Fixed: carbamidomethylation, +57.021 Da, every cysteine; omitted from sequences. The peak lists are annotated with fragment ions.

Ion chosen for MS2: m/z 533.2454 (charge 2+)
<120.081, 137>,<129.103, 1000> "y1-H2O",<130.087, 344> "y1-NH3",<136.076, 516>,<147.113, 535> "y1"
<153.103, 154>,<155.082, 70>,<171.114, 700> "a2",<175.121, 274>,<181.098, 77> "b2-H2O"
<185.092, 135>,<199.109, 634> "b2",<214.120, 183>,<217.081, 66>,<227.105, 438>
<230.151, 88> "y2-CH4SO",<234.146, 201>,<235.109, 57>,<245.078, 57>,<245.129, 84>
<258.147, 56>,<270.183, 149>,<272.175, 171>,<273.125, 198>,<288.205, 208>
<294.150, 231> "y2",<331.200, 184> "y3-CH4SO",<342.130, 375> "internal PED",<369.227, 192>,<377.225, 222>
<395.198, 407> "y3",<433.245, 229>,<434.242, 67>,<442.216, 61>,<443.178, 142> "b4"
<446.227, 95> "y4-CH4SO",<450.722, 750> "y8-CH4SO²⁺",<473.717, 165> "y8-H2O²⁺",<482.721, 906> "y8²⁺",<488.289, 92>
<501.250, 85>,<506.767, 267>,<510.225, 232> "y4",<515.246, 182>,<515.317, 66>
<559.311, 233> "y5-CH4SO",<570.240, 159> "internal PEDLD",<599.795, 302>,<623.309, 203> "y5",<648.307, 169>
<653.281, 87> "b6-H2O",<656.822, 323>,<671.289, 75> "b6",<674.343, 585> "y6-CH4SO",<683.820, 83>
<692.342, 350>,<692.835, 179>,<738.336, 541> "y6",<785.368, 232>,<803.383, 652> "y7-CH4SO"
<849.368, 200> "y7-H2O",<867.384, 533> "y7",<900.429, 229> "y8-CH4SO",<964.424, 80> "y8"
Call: TPEDLDTM(ox)K - firm, 99%
Mods: oxidation on M8 | Chemical formula: C43H72N10O19S | Monoisotopic mass: 1064.4696 Da | Error: +6.2 ppm | Intensity explained: 63% | Bond coverage: 8 of 8 | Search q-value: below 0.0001

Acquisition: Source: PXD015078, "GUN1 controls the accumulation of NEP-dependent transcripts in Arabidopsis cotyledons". Taxon: Arabidopsis thaliana. Soluble proteins from ground 6 DAS seedlings in HEPES buffer, short SDS-PAGE, in-gel trypsin digestion; nanoLC on a 40 cm C18 column, 60 min gradient, Q Exactive HF DDA (top 30). The sample: strain: Col-0; genotype: wild type; material: seedlings (cotyledons); treatment: lincomycin; time: 6 days after sowing; extract: soluble protein fraction. Protease for the digest: trypsin.